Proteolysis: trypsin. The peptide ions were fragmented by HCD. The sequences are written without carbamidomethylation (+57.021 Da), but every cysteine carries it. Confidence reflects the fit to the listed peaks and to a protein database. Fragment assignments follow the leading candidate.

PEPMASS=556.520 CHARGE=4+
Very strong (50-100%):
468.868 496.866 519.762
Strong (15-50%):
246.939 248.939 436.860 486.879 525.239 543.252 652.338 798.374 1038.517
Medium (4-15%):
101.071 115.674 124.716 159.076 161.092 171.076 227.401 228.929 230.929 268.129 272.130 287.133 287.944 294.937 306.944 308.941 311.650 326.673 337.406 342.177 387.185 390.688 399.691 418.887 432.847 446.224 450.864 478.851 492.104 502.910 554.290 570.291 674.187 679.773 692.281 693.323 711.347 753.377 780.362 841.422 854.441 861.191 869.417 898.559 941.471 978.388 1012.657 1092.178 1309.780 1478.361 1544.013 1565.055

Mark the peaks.
mz,ion
519.762,y10 2+
1038.517,y10
543.252,b4
652.338,y6
525.239,b4-H2O
798.374,b7
869.417,b8
941.471,y9
570.291,y11 2+
399.691,b7 2+
311.650,b5-H2O 2+
711.347,b6
272.130,b4 2+
854.441,y8
780.362,b7-H2O
390.688,b7-H2O 2+
753.377,y7
841.422,a8
101.071,immonium Q
287.133,internal-SAQ
693.323,b6-H2O
387.185,internal-TPST
326.673,y6 2+

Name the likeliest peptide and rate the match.
EERQPASAQSTPSTTPHSSPK 99%